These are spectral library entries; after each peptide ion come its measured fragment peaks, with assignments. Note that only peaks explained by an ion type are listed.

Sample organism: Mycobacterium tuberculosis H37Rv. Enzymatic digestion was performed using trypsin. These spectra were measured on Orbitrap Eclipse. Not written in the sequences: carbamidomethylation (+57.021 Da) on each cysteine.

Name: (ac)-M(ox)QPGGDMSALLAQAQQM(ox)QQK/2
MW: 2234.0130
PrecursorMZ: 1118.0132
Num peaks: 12
147.113 242 y1
190.053 577 b1
327.131 988 int(PGGD)
545.198 288 int(PGGDMS)
644.233 323 b6
806.387 482 y6
877.417 513 y7
959.463 438 y18 2+
1005.477 999 y8
1076.512 795 y9
1189.591 515 y10
1302.697 352 y11
Estimated confidence: 99%

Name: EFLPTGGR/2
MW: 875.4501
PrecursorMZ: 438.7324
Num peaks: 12
120.081 282 Imm-F
158.093 194 y1-NH3
175.119 999 y1
244.135 331 y5 2+
249.124 586 a2
259.109 149 b2-H2O
277.120 164 b2
289.163 125 y3
374.208 136 y7 2+
390.210 283 y4
470.237 123 y5-NH3
600.347 176 y6
Estimated confidence: 99%